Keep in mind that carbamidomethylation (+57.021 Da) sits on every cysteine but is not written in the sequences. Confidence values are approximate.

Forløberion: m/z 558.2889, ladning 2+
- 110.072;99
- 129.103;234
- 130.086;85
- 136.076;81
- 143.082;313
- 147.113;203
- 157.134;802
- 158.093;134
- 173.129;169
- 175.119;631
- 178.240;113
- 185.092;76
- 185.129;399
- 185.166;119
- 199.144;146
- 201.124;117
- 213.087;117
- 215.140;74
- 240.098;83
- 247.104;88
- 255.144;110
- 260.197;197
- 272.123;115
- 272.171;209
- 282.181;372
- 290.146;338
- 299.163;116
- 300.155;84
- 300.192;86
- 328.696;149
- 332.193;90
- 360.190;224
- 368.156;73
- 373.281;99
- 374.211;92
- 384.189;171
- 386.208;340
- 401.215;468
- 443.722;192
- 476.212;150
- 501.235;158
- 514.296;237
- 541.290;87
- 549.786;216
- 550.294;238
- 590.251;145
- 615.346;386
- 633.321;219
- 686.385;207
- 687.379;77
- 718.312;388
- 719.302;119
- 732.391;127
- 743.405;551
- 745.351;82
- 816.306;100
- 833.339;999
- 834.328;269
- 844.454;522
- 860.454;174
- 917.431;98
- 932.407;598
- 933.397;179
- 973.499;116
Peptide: AAETGATLPER
Probability: 0.99
Also possible: n/a
Mods: none
Matched intensity: 29%
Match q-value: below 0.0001
Observed mass: 1114.563 Da
Fragment annotation: {"143.082": "b2", "158.093": "y1-NH3", "175.119": "y1", "272.123": "b3", "384.189": "y3-NH3", "401.215": "y3", "501.235": "b6", "514.296": "y4", "615.346": "y5", "686.385": "y6", "743.405": "y7", "844.454": "y8", "973.499": "y9"}
Likely also present: AIVDGANADDR, 2+, precursor 558.77. Ions: b2 185.129, y2 290.146, y4 476.212, y5 590.251, y7 718.312, y8 833.339, y9 932.407

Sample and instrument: Origin (species): Moorella thermoacetica ATCC 39073. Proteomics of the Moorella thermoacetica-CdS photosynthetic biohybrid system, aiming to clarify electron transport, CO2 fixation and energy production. Recorded for this sample: strain: ATCC 39073. Digestion enzyme: trypsin. Fragment spectra were generated by HCD and measured on Orbitrap Fusion Lumos.